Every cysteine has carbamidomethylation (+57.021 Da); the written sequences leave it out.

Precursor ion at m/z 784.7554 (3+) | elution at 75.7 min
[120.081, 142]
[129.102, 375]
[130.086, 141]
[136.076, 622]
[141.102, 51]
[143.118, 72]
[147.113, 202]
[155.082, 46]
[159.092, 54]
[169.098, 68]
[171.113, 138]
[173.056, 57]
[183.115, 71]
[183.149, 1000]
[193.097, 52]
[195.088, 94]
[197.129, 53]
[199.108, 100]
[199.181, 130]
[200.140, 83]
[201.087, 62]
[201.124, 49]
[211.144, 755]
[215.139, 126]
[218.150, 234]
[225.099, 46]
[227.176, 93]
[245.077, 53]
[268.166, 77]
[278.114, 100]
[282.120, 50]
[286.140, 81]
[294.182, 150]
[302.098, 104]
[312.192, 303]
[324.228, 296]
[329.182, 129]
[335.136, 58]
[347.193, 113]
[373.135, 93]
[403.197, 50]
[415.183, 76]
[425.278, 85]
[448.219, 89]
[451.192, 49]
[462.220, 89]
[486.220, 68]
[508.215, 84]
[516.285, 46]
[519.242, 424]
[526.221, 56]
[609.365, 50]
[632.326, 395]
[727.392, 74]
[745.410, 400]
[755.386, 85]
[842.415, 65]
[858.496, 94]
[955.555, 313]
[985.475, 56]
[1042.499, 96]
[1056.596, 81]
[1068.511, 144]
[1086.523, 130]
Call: LGYNIGHSE[Methyl]TPITPIIIGDEAK
Confidence: fairly confident
Theoretical neutral mass: 2351.2373 Da
Precursor error: +3.0 ppm
Explained intensity: 89%
Backbone bonds with an ion: 16 of 21
Protein match: 8-amino-7-oxononanoate synthase (TDE_2194, Q73KM3)
Organism: Treponema denticola
Residues the ladder does not order: L1-G2, Y3-N4, I5-H7, P11-I12
Interpreted peaks: 129.102 [y1-H2O], 130.086 [y1-NH3], 136.076 [immonium Y], 143.118 [a2], 147.113 [y1], 171.113 [b2], 173.056 [internal GD], 183.149 [internal PI-CO], 195.088 [internal GH], 197.129 [internal IT-H2O], 199.108 [internal TP], 199.181 [internal II-CO], 200.140 [y2-H2O], 201.087 [internal EA], 201.124 [y2-NH3], 211.144 [internal PI], 215.139 [internal IT], 218.150 [y2], 225.099 [internal HS], 227.176 [internal II], 245.077 [internal DE], 278.114 [internal YN], 282.120 [internal GHS], 286.140 [internal IGD], 294.182 [internal TPI-H2O], 302.098 [internal GDE], 312.192 [internal TPI], 324.228 [internal PII], 329.182 [y3-H2O], 335.136 [internal GYN], 347.193 [y3], 373.135 [internal GDEA], 415.183 [internal IGDE], 425.278 [internal ITPI], 448.219 [b4], 462.220 [y4], 519.242 [y5], 609.365 [internal PIIIGD], 632.326 [y6], 727.392 [a7], 745.410 [y7], 755.386 [b7], 842.415 [b8], 858.496 [y8], 955.555 [y9], 985.475 [b9], 1056.596 [y10], 1068.511 [b10-H2O], 1086.523 [b10]

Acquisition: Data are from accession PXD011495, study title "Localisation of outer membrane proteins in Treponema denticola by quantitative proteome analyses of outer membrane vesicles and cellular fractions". Organism: Treponema denticola ATCC 35405. Sample conditions: strain: ATCC 35405. Cleaved with trypsin. Acquisition: HCD on Q Exactive.